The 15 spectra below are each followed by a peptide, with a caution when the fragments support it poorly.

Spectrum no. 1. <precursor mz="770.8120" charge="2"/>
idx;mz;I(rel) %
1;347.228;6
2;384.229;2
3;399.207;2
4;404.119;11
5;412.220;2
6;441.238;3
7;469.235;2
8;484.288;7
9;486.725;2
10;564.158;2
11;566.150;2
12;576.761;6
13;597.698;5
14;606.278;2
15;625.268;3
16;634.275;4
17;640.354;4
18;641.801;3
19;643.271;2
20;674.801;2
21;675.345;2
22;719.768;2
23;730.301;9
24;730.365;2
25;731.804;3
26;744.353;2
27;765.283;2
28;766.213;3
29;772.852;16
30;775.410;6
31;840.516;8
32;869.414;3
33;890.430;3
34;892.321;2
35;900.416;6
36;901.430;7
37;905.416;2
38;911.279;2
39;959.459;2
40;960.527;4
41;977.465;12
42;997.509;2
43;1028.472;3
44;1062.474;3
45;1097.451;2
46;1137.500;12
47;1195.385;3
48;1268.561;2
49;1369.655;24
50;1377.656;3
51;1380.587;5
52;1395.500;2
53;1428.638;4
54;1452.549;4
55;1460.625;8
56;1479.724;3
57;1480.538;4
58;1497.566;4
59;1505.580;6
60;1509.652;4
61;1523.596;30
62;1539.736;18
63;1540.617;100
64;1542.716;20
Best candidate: C(cam)NEC(cam)SDGSFHLSK
Estimated confidence: 0.99
PTMs: carbamidomethylation on C1 and carbamidomethylation on C4; Monoisotopic mass: 1539.6082 Da; Taxon: Mus musculus
Peak annotations:
1540.617 prec
977.465 y9
1137.500 y10
404.119 b3
484.288 y4
775.410 y7
347.228 y3
1380.587 y12
597.698 b10 2+
625.268 y11-NH3 2+
890.430 y8
766.213 b6
564.158 b4
959.459 y9-H2O

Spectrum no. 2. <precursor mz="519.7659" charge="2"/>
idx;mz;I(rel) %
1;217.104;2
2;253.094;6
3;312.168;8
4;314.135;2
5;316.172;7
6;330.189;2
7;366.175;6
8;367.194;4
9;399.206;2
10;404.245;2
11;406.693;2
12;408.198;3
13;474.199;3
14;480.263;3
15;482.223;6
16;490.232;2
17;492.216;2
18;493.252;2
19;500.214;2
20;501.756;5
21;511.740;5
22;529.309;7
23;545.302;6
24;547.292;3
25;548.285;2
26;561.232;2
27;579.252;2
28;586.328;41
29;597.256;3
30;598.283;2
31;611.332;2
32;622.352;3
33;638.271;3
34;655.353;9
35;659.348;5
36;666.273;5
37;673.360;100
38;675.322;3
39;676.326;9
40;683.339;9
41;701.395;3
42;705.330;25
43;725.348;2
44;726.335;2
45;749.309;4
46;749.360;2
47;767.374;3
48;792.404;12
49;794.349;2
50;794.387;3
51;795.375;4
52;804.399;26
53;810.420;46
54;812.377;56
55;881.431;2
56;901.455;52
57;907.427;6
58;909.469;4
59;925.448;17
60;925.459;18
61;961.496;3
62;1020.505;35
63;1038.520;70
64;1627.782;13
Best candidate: LDHSGSIGPR
Estimated confidence: 0.99
PTMs: none; Monoisotopic mass: 1037.5254 Da; Taxon: Mus musculus
Peak annotations:
673.360 y7
810.420 y8
586.328 y6
925.448 y9
792.404 y8-H2O
655.353 y7-H2O
312.168 y3-NH3
529.309 y5
907.427 y9-H2O
366.175 b3
597.256 b6
767.374 b8
749.360 b8-H2O
492.216 b5-H2O
579.252 b6-H2O

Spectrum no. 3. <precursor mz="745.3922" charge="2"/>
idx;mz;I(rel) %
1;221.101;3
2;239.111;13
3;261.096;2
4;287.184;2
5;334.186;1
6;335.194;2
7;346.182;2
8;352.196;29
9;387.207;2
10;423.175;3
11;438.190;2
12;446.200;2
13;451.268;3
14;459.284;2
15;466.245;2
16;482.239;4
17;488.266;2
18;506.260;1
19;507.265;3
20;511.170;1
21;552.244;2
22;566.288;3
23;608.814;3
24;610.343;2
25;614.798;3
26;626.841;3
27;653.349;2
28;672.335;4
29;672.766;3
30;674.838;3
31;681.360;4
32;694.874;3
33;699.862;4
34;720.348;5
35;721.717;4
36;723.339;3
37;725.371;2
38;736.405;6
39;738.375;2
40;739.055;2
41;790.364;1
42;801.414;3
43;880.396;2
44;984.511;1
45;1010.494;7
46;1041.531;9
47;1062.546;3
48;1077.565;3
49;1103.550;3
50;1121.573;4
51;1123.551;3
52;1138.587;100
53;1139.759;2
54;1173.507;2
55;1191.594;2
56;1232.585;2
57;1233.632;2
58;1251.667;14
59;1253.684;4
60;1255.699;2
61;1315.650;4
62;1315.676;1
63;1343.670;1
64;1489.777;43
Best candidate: THLPGFVEQAGALK, carrying a sodium ion in place of a proton (+21.982 Da) at an undetermined site
Estimated confidence: 0.90
Taxon: Mus musculus
Peak annotations:
1138.587 y11
1489.777 prec
352.196 b3
1251.667 y12
239.111 b2
1041.531 y10
672.335 b13 2+
1121.573 y11-NH3
694.874 y13 2+
221.101 b2-H2O
459.284 y5
653.349 b6
552.244 internal-PGFVE(na)
488.266 b5-H2O
738.375 y7
984.511 y9
1315.676 a13
334.186 b3-H2O
1343.670 b13

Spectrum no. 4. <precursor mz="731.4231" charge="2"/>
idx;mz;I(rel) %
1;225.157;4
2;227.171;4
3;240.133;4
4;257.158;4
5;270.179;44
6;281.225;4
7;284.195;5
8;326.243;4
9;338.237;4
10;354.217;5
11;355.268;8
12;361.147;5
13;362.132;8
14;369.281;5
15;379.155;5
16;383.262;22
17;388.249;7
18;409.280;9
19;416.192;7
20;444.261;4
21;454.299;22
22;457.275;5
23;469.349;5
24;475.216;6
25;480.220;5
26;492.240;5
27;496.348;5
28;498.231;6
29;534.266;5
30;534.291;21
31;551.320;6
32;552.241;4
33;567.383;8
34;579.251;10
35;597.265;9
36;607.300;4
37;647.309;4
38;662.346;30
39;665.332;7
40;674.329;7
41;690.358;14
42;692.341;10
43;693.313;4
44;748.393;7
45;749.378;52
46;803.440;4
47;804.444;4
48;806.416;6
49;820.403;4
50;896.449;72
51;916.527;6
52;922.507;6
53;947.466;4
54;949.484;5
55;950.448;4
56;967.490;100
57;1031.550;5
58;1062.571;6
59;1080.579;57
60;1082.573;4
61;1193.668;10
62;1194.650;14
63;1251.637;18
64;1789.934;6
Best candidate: GLVLIAFS(-h2o)QYLQK
Estimated confidence: 0.90
PTMs: dehydration on S8; Monoisotopic mass: 1460.8391 Da; Taxon: Mus musculus
Peak annotations:
270.179 b3
662.346 y5-NH3
383.262 b4
534.291 y4-NH3
567.383 b6
355.268 a4
416.192 internal-AFS(-h2o)Q
388.249 y3
748.393 y6
551.320 y4
496.348 b5
361.147 internal-S(-h2o)QY
326.243 internal-LVL
257.158 y2-H2O

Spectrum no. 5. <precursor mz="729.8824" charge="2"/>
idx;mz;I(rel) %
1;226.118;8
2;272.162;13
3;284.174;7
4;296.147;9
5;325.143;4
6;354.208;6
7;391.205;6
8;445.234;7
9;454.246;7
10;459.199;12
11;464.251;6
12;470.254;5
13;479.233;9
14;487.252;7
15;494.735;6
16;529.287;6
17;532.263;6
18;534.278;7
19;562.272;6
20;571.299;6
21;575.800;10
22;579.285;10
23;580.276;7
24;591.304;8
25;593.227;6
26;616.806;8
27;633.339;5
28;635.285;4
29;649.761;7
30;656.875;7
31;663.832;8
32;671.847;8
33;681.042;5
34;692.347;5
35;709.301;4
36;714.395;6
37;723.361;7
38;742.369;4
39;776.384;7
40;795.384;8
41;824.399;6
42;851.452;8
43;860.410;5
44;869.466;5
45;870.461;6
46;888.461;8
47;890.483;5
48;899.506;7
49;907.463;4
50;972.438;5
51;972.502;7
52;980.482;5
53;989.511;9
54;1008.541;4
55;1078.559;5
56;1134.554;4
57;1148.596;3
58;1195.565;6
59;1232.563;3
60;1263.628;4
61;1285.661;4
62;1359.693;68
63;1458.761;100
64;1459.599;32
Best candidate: VPGQAHAQVTWHK
Estimated confidence: 0.55
Peak annotations:
1458.761 prec
1359.693 y12
579.285 b11-H2O 2+
989.511 b10
671.847 y12-NH3 2+
888.461 b9
851.452 y7-H2O
284.174 y2
972.502 b10-NH3
571.299 y4
391.205 y6-NH3 2+
562.272 internal-PGQAHA
870.461 b9-H2O
470.254 y3
869.466 y7

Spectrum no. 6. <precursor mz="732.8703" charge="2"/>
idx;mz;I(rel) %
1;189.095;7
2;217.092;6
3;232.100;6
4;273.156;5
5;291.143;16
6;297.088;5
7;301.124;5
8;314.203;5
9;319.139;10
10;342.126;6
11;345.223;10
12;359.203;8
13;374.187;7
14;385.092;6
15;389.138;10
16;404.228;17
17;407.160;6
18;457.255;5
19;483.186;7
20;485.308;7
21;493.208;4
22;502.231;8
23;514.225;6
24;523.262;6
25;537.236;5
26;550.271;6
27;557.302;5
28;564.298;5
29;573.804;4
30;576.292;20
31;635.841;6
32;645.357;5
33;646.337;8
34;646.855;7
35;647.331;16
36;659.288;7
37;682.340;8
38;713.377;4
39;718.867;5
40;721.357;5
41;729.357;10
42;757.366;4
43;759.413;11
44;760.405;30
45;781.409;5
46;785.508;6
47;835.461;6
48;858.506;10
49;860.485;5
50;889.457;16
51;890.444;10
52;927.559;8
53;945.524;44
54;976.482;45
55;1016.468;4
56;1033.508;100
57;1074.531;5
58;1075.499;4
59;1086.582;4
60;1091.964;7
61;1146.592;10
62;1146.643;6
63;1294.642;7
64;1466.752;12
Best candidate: GGGFLGSELAC(cam)ALGR
Estimated confidence: 0.99
PTMs: carbamidomethylation on C11; Monoisotopic mass: 1463.7191 Da; Taxon: Mus musculus
Peak annotations:
1033.508 y10
976.482 y9
760.405 y7
576.292 y5
889.457 b10
291.143 a4
647.331 y6
319.139 b4
345.223 y3
1146.592 y11
301.124 b4-H2O
573.804 y11 2+
1016.468 y10-NH3

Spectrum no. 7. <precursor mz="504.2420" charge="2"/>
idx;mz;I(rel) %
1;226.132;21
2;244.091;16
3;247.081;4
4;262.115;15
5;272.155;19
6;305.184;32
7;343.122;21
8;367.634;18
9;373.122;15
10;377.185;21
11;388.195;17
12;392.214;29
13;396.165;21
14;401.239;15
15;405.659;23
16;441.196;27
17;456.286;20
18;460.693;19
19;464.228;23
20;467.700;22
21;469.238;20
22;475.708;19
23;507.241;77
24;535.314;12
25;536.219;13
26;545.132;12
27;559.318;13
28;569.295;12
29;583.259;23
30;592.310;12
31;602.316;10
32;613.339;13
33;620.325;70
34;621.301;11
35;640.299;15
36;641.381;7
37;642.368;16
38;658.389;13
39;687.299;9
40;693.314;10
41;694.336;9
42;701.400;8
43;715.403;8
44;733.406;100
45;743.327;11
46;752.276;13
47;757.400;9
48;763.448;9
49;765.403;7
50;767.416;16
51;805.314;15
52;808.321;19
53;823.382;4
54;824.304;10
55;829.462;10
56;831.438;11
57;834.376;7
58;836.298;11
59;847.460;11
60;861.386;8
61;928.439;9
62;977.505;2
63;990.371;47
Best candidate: C(cam)NLIDSGTK
Estimated confidence: 0.99
PTMs: carbamidomethylation on C1; Monoisotopic mass: 1006.4753 Da; Taxon: Mus musculus
Peak annotations:
733.406 y7
507.241 y5
620.325 y6
305.184 y3
392.214 y4
847.460 y8
602.316 y6-H2O
861.386 b8
715.403 y7-H2O

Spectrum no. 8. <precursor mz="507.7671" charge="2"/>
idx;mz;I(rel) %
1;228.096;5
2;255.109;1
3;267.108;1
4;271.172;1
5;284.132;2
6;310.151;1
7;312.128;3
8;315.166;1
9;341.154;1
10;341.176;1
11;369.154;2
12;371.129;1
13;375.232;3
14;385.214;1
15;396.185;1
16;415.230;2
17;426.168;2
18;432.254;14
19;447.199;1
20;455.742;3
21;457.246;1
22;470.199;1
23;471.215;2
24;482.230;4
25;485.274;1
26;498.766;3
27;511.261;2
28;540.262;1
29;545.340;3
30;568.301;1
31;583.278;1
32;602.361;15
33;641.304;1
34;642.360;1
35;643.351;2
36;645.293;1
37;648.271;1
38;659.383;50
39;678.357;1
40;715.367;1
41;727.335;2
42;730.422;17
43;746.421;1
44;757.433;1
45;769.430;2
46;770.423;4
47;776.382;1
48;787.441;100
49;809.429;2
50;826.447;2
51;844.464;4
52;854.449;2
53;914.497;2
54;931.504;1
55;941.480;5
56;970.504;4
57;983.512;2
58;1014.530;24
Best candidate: TS(-h2o)GGAGGLGSLR
Estimated confidence: 0.50
Also possible: T(-h2o)SGGAGGLGSLR [0.35]
Taxon: Mus musculus
Peak annotations, assuming the first:
787.441 y9
659.383 y7
1014.530 prec
730.422 y8
602.361 y6
432.254 y4
228.096 b3
844.464 y10
498.766 prec-H2O 2+
545.340 y5
375.232 y3
415.230 y4-NH3
769.430 y9-H2O
727.335 b10
826.447 y10-H2O
457.246 y11 2+
267.108 b4-H2O
470.199 b7
271.172 y2-NH3
315.166 internal-GLGS
642.360 y7-NH3
255.109 internal-S(-h2o)GGA
583.278 b8

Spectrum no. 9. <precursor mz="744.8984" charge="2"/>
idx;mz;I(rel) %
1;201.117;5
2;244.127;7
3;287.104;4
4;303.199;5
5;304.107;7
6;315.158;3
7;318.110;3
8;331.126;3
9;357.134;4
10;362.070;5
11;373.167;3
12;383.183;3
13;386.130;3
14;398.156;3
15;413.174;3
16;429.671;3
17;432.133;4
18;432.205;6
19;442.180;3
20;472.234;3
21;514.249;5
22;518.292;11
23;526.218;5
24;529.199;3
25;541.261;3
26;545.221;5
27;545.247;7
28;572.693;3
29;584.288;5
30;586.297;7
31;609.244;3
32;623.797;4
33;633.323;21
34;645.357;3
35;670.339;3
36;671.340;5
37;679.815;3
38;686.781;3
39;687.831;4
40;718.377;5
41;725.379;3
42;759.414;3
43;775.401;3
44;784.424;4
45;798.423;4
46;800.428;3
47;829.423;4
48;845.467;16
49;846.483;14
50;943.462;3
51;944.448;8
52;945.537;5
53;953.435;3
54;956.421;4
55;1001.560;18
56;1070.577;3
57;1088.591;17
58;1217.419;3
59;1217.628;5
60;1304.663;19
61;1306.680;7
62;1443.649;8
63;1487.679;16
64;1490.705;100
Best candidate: AISESGVVIN(deam)TNVGK
Estimated confidence: 0.95
PTMs: deamidation on N10; Monoisotopic mass: 1487.7831 Da; Taxon: Mus musculus
Peak annotations:
633.323 y6
1304.663 y13
1001.560 y10
1088.591 y11
845.467 y8
518.292 y5
545.247 b6
244.127 internal-SGV
303.199 y3
1217.628 y12
725.379 b8-H2O
1070.577 y11-H2O
373.167 internal-ESGV
331.126 internal-N(deam)TN

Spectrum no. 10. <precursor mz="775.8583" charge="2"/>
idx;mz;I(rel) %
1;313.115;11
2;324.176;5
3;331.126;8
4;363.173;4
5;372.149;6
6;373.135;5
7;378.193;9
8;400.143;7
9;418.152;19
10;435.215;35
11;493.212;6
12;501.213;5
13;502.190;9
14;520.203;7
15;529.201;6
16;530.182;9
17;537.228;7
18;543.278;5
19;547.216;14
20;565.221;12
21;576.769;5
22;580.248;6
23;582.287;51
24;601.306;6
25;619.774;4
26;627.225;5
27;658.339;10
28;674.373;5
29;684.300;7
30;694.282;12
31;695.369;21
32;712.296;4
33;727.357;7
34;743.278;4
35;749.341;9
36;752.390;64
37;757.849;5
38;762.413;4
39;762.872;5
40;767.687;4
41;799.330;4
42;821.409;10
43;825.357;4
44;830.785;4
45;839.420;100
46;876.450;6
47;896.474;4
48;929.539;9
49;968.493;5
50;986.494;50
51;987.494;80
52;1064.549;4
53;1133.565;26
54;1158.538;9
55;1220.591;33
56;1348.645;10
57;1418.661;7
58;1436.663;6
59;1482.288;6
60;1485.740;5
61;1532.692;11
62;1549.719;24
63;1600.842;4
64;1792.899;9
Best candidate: N(deam)SQSFFSGLFGGSSK
Estimated confidence: 0.95
PTMs: deamidation on N1; Monoisotopic mass: 1549.7049 Da; Taxon: Mus musculus
Peak annotations:
839.420 y9
752.390 y8
582.287 y6
986.494 y10
435.215 y5
1220.591 y12
1133.565 y11
695.369 y7
418.152 b4
547.216 b5-H2O
694.282 b6-H2O
565.221 b5
313.115 b3-H2O
1348.645 y13
821.409 y9-H2O
378.193 y4
331.126 b3
1418.661 y14-NH3
400.143 b4-H2O
537.228 a5
968.493 y10-H2O
712.296 b6
799.330 b7

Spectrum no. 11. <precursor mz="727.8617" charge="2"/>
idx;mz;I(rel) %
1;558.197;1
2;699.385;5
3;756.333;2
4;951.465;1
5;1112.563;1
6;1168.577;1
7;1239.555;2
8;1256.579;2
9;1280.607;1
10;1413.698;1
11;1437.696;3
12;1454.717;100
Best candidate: VVQC(cam)GPDVGRPDR
Estimated confidence: 0.90
PTMs: carbamidomethylation on C4; Monoisotopic mass: 1453.7096 Da; Taxon: Mus musculus
Peak annotations:
1454.717 prec
699.385 y6
1256.579 y11
756.333 b7
1239.555 y11-NH3
1280.607 b12
951.465 y9-NH3

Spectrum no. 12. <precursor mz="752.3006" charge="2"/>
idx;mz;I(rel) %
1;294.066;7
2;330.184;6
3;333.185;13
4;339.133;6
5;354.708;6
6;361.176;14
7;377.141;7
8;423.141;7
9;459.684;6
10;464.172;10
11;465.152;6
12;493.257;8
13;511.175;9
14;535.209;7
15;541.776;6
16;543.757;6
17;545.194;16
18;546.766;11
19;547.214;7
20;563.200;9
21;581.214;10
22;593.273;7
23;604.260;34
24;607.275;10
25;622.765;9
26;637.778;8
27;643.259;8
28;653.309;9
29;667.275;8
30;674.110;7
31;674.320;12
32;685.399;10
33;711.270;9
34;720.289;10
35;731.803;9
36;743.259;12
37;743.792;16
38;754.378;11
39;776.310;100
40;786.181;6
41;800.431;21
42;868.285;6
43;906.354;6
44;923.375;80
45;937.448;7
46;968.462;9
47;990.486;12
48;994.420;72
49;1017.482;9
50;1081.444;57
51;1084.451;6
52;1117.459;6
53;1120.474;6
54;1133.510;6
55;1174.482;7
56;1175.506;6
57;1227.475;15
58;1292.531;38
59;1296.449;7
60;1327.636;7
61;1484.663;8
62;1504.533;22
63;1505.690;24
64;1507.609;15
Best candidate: DGSYSAFGDQN(deam)GER
Estimated confidence: 0.95
PTMs: deamidation on N11; Monoisotopic mass: 1502.5910 Da
Peak annotations:
776.310 y7
923.375 y8
994.420 y9
1081.444 y10
604.260 y5
743.792 prec-NH3 2+
1227.475 y11-NH3
361.176 y3
581.214 b6
563.200 b6-H2O
622.765 y11 2+
423.141 b4
906.354 y8-NH3

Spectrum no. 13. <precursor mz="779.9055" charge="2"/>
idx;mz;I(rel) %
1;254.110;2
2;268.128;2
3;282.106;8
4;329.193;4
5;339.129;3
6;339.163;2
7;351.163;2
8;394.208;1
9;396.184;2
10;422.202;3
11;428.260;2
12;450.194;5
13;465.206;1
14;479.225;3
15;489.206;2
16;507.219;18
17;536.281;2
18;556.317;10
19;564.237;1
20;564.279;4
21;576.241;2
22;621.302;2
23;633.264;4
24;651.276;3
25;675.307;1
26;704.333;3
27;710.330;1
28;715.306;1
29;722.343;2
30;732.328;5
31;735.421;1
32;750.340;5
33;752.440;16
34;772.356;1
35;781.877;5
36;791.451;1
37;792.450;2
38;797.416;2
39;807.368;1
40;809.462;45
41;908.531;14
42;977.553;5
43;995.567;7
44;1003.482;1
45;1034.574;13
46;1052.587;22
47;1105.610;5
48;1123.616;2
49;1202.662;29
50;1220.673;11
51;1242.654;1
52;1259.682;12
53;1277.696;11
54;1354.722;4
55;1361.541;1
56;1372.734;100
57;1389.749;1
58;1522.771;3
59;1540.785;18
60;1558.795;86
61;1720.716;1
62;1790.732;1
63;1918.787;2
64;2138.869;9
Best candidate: no confident match

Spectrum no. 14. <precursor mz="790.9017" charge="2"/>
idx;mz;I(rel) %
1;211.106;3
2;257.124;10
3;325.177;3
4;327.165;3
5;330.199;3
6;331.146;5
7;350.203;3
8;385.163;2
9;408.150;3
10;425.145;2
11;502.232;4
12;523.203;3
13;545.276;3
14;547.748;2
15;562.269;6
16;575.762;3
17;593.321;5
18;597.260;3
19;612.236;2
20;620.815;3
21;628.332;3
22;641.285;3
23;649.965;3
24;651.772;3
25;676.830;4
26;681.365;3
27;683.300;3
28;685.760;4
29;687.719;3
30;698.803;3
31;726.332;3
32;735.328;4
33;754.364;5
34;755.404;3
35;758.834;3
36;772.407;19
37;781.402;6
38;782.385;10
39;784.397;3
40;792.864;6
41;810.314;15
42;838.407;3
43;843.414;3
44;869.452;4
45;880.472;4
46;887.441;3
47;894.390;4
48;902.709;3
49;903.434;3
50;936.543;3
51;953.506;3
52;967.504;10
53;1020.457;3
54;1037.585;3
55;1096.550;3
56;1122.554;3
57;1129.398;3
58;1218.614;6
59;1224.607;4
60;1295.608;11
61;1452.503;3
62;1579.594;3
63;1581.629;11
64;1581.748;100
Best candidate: GAQVQESVTSPFTTK selected as M+1
Estimated confidence: 0.90
PTMs: none; Monoisotopic mass: 1578.7890 Da; Taxon: Mus musculus
Peak annotations:
967.504 y9
257.124 b3
781.402 y7
593.321 y5
1224.607 y11
880.472 y8
683.300 b7-NH3
1096.550 y10

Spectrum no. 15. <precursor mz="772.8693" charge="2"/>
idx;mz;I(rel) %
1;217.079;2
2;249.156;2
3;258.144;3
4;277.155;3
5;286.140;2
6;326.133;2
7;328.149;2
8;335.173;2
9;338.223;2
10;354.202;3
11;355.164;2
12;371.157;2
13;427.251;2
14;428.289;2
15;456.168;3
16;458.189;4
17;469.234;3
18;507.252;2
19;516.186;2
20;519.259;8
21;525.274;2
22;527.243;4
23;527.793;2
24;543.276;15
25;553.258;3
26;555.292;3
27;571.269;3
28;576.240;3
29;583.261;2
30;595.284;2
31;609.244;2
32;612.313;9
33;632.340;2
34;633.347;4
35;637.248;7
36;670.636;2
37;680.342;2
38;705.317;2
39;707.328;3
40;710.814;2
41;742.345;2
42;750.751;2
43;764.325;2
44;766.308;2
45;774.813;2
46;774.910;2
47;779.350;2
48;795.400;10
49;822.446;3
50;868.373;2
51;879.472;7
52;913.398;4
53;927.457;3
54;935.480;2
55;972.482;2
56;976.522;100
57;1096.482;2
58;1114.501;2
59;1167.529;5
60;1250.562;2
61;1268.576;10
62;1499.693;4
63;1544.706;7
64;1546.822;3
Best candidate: YITDQEYIYSIH
Estimated confidence: 0.80
Peak annotations:
1268.576 y10
795.400 y6
519.259 y4
1167.529 y9
913.398 b7
277.155 b2
632.340 y5
249.156 a2
1250.562 y10-H2O

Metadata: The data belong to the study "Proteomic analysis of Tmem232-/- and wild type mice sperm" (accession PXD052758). This sample is of Mus musculus origin. The study asks how loss of the transmembrane protein TMEM232 causes immotile, malformed sperm and male infertility in mice. Sperm from caudal epididymides of three Tmem232 knockout and three wild-type adult mice were compared by TMT-labelled quantitative proteomics. enzyme=trypsin. Data acquired on timsTOF Pro. Note that fragments of known charge are reported as if singly charged.